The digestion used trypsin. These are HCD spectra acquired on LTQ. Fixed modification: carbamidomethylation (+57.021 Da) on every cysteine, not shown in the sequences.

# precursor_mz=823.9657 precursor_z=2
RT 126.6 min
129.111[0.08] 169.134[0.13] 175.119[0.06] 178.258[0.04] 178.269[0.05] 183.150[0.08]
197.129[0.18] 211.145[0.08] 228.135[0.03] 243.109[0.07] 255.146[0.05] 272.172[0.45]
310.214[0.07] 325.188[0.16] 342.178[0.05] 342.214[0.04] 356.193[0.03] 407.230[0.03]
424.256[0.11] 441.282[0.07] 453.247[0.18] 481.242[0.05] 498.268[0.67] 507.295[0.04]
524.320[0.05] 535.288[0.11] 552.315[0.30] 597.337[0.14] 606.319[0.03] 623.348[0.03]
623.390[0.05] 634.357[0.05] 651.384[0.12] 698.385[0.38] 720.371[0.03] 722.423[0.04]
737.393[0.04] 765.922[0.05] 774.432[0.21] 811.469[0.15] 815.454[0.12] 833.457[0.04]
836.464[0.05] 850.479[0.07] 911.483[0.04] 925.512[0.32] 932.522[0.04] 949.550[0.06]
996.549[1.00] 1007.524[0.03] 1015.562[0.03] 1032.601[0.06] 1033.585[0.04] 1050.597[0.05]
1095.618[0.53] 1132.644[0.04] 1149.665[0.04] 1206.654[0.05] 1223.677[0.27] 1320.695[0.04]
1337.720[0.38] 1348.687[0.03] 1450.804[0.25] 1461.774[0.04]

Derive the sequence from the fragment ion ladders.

Taking the precursor at m/z 823.9657 with its charge of 2+, we get a neutral mass of 1645.917 Da.

y series from the C-terminal end, starting value H2O + H+ (19.018):
y1 175.119: +156.101 = R
y2 272.172: +97.053 = P
y4 498.268: +226.096 = a mass that would fit E + P
y5 597.337: +99.069 = V
y6 698.385: +101.048 = T
y7 811.469: +113.084 = L/I
y8 925.512: +114.043 = N
y9 996.549: +71.037 = A
y10 1095.618: +99.069 = V
y11 1223.677: +128.059 = Q
y12 1337.720: +114.043 = N
y13 1450.804: +113.084 = L/I
Difference between MH+ and the last y ion: 196.12 = a mass that would fit P + V

We read the b series from the N-terminus, starting from a proton (1.007):
b2 197.129: +196.122 = a mass that would fit P + V
b3 310.214: +113.085 = L/I
b4 424.256: +114.042 = N
b5 552.315: +128.059 = Q
b6 651.384: +99.069 = V
b7 722.423: +71.039 = A
b8 836.464: +114.041 = N
b9 949.550: +113.086 = L/I
b10 1050.597: +101.047 = T
b11 1149.665: +99.068 = V

Putting the steps together: [196.122]LNQVANLTV[226.096]PR. This is not a full sequence. L = Leu or Ile.

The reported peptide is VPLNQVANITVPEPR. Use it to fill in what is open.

Gap 196.122 -> VP (196.121)
Gap 226.096 -> PE (226.095)
The peptide's calculated mass is 1645.915 Da.

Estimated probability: 99%
Interpreted peaks:
  175.119 y1
  272.172 y2
  498.268 y4
  597.337 y5
  698.385 y6
  811.469 y7
  925.512 y8
  996.549 y9
  1095.618 y10
  1223.677 y11
  1337.720 y12
  1450.804 y13
  774.432 y14^2+
  197.129 b2
  310.214 b3
  424.256 b4
  552.315 b5
  651.384 b6
  722.423 b7
  836.464 b8
  949.550 b9
  1050.597 b10
  1149.665 b11
  255.146 y2-17
  481.242 y4-17
  1206.654 y11-17
  1320.695 y12-17
  765.922 y14-17^2+
  407.230 b4-17
  535.288 b5-17
  634.357 b6-17
  932.522 b9-17
  1132.644 b11-17
  169.134 a2
  524.320 a5
  623.390 a6
  815.454 precursor-17^2+
  183.150 int(PL-28)
  211.145 int(PL)
  228.135 int(LN)
  243.109 int(NQ)
  325.188 int(PLN)
  342.178 int(NQV)
  356.193 int(LNQ)
  453.247 int(PLNQ)